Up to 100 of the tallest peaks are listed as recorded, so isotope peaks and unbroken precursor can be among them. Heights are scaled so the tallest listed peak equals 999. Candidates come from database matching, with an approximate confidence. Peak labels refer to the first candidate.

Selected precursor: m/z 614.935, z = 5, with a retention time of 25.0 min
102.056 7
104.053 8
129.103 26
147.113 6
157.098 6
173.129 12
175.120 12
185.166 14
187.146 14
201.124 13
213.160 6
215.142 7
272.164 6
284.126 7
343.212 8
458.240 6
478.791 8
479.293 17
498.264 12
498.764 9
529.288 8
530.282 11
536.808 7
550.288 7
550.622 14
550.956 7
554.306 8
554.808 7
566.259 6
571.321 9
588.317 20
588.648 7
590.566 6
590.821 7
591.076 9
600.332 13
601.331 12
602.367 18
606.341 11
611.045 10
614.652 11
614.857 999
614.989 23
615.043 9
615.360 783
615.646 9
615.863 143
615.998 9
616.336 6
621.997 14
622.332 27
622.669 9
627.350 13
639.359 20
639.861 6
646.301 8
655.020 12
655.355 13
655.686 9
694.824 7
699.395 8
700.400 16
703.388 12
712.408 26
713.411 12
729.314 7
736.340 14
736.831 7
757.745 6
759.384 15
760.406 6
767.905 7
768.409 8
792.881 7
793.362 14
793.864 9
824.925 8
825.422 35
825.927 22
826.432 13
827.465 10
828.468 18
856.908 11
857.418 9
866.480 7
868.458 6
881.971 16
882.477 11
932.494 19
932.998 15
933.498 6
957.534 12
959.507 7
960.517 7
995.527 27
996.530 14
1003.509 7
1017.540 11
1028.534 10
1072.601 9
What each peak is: y(15)(2+) (825.422) | y(17)(3+)+i (622.332) | b(9) (995.527) | b(6) (712.408) | y(15)(2+)+i (825.927) | y(16)(3+) (588.317) | y(12)(2+) (639.359) | y(17)(2+) (932.494) | y(16)(2+) (881.971) | y(17)(2+)+i (932.998) | y(14)-17(2+) (759.384) | y(15)(3+) (550.622) | y(17)(3+) (621.997) | a(2) (185.166) | b(9)+i (996.530) | y(15)(2+)+2i (826.432) | y(18)(3+)+i (655.355) | y(1) (175.120) | y(13)(2+) (703.388) | y(18)(3+) (655.020) | b(9)(2+) (498.264) | b(6)+i (713.411) | y(16)(2+)+i (882.477) | y(17)(3+)+2i (622.669) | b(9)(2+)+i (498.764) | y(18)(3+)+2i (655.686) | y(10)(2+) (554.306) | y(14)(2+)+i (768.409) | b(15)-17(2+) (824.925) | y(14)(2+) (767.905) | imm(E) (102.056) | y(15)(3+)+i (550.956) | b(8) (866.480) | y(10)(2+)+i (554.808) | y(16)(3+)+i (588.648) | int. EPG (284.126) | b(2) (213.160) | int. GLT (272.164) | y(12)(2+)+i (639.861) | b(14)-17(2+) (760.406) | y(17)(2+)+2i (933.498)
First choice: LVRDVEPGEIVTIDEQGLHSRPGLTSPR
Est. probability: 99%
Other candidates: none
Modifications: none | Monoisotopic mass: 3069.6207 Da | Matched intensity: 18% | Bond coverage: 13 of 27 | Protein: Amidophosphoribosyltransferase (purF, A0A8S0X4Q0) | Protein's organism: Acididesulfobacillus acetoxydans | Residues whose order the peaks leave open: L1-V2, R3-E6, P7-G8, G17-L18, H19-P27

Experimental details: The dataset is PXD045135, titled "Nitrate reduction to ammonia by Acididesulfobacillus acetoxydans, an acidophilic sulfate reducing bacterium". In terms of species, the sample is from Acididesulfobacillus acetoxydans. Conditions of this sample: strain: DSM 29876; material: cells; medium: anoxic basal medium with glycerol and yeast extract; time: mid-exponential phase; treatment: sulfate as electron acceptor (20 mM sulfate). For digestion, trypsin was used. These are HCD spectra acquired on Orbitrap Exploris 480.